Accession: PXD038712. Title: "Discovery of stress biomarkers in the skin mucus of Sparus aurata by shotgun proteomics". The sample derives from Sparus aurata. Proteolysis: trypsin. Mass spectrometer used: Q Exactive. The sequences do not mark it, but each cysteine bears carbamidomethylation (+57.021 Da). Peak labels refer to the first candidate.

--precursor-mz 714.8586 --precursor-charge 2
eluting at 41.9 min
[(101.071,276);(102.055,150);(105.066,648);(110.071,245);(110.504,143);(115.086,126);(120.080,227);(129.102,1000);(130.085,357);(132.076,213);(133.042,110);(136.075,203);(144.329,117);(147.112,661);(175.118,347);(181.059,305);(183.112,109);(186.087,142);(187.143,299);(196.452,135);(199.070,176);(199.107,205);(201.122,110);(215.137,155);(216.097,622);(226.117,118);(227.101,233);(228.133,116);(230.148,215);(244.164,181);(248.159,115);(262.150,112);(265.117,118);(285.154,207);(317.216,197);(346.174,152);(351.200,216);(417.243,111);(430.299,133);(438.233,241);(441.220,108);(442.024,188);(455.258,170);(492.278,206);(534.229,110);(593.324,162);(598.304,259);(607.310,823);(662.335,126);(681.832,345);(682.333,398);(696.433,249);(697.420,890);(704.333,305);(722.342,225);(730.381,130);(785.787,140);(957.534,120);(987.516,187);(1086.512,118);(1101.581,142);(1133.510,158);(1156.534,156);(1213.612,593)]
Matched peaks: 129.102 [y1-H2O], 607.310 [y11²⁺], 147.112 [y1], 216.097 [b2], 1213.612 [y11], 130.085 [y1-NH3], 101.071 [immonium Q], 598.304 [y11-H2O²⁺], 110.071 [immonium H], 120.080 [immonium F], 230.148 [y2-H2O], 285.154 [a3], 492.278 [y4], 987.516 [y9], 199.070 [b2-NH3], 593.324 [y5], 346.174 [internal TPF], 102.055 [immonium E], 730.381 [y6], 662.335 [y12-H2O²⁺], 248.159 [y2]
ID: SQPESAVHTPFTK - confident
Mods: none | Chemical formula: C63H97N17O21 | Calculated mass: 1427.7045 Da | Bond coverage: 7 of 12 | Protein match: Ubiquitin associated protein 2-like (UBAP2L, A0A671VQJ6) | Position in protein: 431-443 | Protein's organism: Sparus aurata | Stretches of unproven order: S1-Q2, P3-E4, S5-V7, P10-F11